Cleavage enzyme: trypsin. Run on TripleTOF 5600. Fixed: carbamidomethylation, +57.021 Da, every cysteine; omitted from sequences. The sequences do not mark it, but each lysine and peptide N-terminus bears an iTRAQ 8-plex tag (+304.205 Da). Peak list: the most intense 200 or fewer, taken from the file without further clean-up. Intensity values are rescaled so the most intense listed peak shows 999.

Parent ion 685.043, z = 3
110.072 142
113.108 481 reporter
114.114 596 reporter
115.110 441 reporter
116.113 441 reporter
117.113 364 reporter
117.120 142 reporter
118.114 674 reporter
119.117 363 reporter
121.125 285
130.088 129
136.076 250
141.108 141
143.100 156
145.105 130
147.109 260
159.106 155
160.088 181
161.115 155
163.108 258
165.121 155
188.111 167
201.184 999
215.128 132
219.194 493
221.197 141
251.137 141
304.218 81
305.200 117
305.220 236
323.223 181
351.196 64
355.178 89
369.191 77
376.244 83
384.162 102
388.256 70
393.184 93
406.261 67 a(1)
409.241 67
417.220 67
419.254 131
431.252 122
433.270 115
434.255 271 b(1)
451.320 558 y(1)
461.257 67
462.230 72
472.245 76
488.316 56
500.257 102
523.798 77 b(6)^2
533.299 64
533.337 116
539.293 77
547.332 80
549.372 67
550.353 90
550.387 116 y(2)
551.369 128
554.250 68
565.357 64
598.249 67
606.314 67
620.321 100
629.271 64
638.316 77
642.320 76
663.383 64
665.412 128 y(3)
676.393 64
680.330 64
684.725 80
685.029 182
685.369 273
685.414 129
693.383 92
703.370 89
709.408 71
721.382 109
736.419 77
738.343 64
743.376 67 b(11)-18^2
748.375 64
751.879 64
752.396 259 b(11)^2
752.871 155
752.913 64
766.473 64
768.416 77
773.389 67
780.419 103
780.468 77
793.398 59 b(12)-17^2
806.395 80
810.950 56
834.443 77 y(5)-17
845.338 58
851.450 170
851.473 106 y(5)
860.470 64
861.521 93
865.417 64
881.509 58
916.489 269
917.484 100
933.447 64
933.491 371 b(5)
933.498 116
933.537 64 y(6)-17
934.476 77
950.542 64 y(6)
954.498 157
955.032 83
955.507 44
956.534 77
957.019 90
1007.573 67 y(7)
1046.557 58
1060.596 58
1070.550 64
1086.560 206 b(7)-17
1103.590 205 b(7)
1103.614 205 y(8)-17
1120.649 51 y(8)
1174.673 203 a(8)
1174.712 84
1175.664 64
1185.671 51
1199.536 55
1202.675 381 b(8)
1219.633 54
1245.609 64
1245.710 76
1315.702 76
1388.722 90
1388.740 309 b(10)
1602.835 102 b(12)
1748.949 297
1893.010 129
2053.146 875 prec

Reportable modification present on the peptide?
No.

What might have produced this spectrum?
EVREDLGVADDVK (prob. 0.99)

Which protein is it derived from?
L-arabinokinase (Ahy_B06g085414, A0A444YUF6), residues 210 to 222 (other genes whose proteins hold it: 1).

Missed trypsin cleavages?
Count: 1. Location: after R3.